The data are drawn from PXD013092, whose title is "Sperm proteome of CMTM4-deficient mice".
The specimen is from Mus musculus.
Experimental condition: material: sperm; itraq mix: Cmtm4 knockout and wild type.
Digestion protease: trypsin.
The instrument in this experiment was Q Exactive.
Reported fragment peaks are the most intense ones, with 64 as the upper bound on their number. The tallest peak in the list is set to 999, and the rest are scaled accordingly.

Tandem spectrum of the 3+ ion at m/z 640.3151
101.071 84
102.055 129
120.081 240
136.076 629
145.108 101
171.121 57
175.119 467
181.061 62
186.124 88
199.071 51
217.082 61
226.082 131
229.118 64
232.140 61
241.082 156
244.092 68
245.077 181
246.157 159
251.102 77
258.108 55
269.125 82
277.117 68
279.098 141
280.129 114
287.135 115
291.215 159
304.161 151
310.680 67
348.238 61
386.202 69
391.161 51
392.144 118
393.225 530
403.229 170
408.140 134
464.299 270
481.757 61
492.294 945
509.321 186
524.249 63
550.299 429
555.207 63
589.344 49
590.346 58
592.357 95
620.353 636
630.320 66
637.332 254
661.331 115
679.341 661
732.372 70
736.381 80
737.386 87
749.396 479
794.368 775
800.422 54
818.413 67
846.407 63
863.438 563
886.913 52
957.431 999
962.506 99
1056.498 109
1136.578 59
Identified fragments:
175.12	y1
304.16	y2
403.23	y3
550.30	y4
679.34	y5
794.37	y6
957.43	y7
1056.50	y8
246.16	b1
393.23	b2
492.29	b3
620.35	b4
749.40	b5
863.44	b6
962.51	b7
287.14	y2-NH3
386.20	y3-NH3
661.33	y5-H2O
732.37	b5-NH3
846.41	b6-NH3
464.30	a3
592.36	a4
217.08	internal DE-CO
226.08	internal EN-H2O
229.12	internal VE
244.09	internal EN
245.08	internal DE
251.10	internal YD-CO
258.11	internal QE
277.12	internal EF
279.10	internal YD
392.14	internal DEF
408.14	internal YDE
555.21	internal YDEF
101.07	immonium Q
102.06	immonium E
120.08	immonium F
136.08	immonium Y
145.11	whole tag
Rank 1: (itraq4)-TFVQENVYDEFVER, probability 0.99
Modifications: an iTRAQ 4-plex tag on the N-terminus | Theoretical neutral mass: 1917.9230 Da | Error: +0.2 ppm | Cleavages seen: 13 of 13 | Protein: Aldehyde dehydrogenase, mitochondrial (Aldh2, P47738) | Residues: 327-340 | Protein's organism: Mus musculus | Stretches of unproven order: none